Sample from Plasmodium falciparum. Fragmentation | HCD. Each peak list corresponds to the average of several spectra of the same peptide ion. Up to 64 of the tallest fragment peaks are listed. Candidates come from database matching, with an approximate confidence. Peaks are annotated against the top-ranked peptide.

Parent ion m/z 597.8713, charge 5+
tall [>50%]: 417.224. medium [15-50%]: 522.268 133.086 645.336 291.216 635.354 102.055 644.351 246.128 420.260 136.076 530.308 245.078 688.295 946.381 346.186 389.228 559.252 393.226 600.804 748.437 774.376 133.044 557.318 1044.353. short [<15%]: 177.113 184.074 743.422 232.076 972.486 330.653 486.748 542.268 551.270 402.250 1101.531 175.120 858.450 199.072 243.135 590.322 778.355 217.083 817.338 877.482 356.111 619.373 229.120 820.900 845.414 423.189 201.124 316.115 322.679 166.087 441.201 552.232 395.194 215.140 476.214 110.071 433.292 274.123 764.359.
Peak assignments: 291.216 [y1]; 420.260 [y2]; 557.318 [y3]; 644.351 [y4]; 322.679 [y4^2]; 743.422 [y5]; 858.450 [y6]; 972.486 [y7]; 486.748 [y7^2]; 1101.531 [y8]; 551.270 [y8^2]; 600.804 [y9^2]; 346.186 [b2]; 417.224 [b3]; 530.308 [b4]; 645.336 [b5]; 774.376 [b6]; 845.414 [b7]; 402.250 [y2-H2O]; 542.268 [y8-H2O^2]; 764.359 [y12-H3PO4^2]; 820.900 [y13-H3PO4^2]; 389.228 [a3]; 201.124 [LD-CO internal]; 215.140 [LE-CO internal]; 217.083 [DE-CO internal]; 229.120 [LD internal]; 232.076 [AC(cam) internal]; 243.135 [LE internal]; 245.078 [DE internal]; 246.128 [C(cam)L-CO internal]; 274.123 [C(cam)L internal]; 316.115 [DEA internal]; 102.055 [immonium E]; 110.071 [immonium H]; 133.044 [immonium C(cam)]
Sequence: (itraq4)-SNALDEAC(cam)LELS(ph)EEVENDVSHEK(itraq4) (prob. 0.99)
Molecular formula: C114[13C]6H194N31[15N]2O51PS
Theoretical neutral mass: 2984.3202 Da